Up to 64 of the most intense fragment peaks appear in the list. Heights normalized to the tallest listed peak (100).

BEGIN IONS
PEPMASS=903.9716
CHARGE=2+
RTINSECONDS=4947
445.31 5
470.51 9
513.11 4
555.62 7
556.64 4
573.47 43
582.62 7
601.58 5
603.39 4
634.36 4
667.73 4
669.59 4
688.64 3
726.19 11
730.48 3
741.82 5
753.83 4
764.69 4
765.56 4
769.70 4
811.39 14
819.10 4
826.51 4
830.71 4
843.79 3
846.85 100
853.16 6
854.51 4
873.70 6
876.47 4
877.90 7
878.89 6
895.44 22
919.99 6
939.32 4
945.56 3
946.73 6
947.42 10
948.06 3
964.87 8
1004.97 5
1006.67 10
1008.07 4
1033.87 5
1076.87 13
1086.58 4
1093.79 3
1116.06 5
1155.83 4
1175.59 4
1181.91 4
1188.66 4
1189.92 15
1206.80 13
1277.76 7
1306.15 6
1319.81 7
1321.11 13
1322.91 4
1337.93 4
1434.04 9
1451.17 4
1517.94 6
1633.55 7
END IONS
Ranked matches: {"DAAVLMIEYIDEIRR": 0.99}
Modified residues: none
Mass error: -3.3 ppm
Intensity explained: 54%
Stretches of unproven order: A3-V4, E8-Y9, E12-R15
Fragment ions: y(14)^2 = 846.85, y(4) = 573.47, precursor-H2O^2 = 895.44, y(9)-NH3 = 1189.92, y(13)^2 = 811.39, y(9) = 1206.80, y(11)^2 = 726.19, b(9) = 1006.67, y(11)-NH3 = 1434.04, b(5) = 470.51, y(10)-H2O = 1319.81, y(7)-H2O = 946.73, b(6) = 601.58, y(10) = 1337.93, y(10)^2 = 669.59, y(5) = 688.64, y(8) = 1093.79

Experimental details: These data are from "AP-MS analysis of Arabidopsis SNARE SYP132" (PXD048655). Sample organism: Arabidopsis thaliana. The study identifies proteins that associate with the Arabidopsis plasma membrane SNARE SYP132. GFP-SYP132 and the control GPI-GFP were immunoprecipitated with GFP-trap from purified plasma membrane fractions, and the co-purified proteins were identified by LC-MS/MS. Sample conditions: material: plasma membrane fraction, GFP-trap co-immunoprecipitate. Proteolysis was carried out with trypsin. The instrument was LTQ Orbitrap Elite, and the fragmentation method was CID. Low-resolution MS/MS; allow 0.5 m/z on fragment masses.